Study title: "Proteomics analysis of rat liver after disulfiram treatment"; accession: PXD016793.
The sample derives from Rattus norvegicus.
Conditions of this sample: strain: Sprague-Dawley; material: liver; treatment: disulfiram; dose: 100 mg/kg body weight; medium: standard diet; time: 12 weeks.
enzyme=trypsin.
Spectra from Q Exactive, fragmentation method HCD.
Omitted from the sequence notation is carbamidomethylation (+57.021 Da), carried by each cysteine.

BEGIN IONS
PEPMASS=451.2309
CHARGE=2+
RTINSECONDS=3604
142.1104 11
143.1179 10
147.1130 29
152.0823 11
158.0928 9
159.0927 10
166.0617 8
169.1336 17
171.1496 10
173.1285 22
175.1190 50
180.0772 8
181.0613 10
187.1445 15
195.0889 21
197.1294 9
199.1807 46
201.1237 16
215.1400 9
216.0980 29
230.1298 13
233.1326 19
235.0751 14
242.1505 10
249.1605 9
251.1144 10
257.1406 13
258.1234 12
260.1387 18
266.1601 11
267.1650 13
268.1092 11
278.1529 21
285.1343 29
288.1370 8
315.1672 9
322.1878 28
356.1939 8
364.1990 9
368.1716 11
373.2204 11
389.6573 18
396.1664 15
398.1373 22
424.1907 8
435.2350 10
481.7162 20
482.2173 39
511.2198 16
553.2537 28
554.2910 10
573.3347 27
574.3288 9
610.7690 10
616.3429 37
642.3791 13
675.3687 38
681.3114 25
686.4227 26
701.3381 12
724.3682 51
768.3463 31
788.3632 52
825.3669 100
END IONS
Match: ISM[Oxidation]YLMK
Confidence: highly likely, 90%
Mods: oxidation on M3; Chemical formula: C40H68N8O11S2; Error: +2.6 ppm; Intensity explained: 18%; Cleavages seen: 6 of 6; From protein: Sulfide:quinone oxidoreductase, mitochondrial (Sqor, A0A9K3Y7D1); Residues: 412-418; Residues whose order the peaks leave open: none
Peak assignments: 147.1130 (y1) | 173.1285 (a2) | 201.1237 (b2) | 278.1529 (y2) | 511.2198 (b4) | 554.2910 (y4) | 701.3381 (y5) | 724.3682 (y6-CH4SO) | 788.3632 (y6)
Probably co-isolated: IQFHGSGAACFR, charge 3, m/z 450.88; its peaks: 175.1190 (y1) | 242.1505 (b2) | 322.1878 (y2) | 482.2173 (y3) | 553.2537 (y4) | 681.3114 (y6) | 768.3463 (y7) | 825.3669 (y8)